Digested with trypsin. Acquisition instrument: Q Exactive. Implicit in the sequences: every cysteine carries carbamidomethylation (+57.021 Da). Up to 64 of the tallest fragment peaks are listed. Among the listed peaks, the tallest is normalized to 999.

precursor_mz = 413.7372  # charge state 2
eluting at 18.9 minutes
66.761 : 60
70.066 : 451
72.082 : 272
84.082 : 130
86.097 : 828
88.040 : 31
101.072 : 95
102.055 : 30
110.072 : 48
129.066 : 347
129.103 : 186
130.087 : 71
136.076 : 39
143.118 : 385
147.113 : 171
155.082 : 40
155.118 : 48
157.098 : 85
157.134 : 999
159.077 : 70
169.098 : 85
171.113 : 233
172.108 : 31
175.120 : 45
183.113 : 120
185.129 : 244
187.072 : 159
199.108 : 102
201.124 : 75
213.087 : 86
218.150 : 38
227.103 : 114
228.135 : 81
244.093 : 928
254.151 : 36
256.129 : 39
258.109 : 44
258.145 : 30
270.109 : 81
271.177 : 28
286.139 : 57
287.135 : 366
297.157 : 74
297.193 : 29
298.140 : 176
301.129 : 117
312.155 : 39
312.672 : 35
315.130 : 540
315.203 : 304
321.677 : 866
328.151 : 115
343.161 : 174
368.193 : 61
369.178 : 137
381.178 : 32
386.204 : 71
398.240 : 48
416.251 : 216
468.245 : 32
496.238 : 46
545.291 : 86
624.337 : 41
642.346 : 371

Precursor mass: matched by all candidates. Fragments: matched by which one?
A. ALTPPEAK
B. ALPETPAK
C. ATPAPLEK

B, which is ALPETPAK. b and y ions matched to peaks: 5 for A, 8 for B and 1 for C.

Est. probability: 0.99
Marked peaks: 147.113 y1 +K, 218.150 y2 +A, 315.203 y3 +P, 416.251 y4 +T, 545.291 y5 +E, 642.346 y6 +P, 321.677 y6(2+), 185.129 b2 +AL, 129.103 y1-H2O, 130.087 y1-NH3, 201.124 y2-NH3, 297.193 y3-H2O, 398.240 y4-H2O, 624.337 y6-H2O, 312.672 y6-H2O(2+), 157.134 a2, 169.098 internal-PA, 171.113 internal-TP-CO, 199.108 internal-TP, 227.103 internal-PE, 328.151 internal-PET, 496.238 internal-PETPA, 70.066 imm P, 84.082 imm K-NH3, 86.097 imm L/I, 102.055 imm E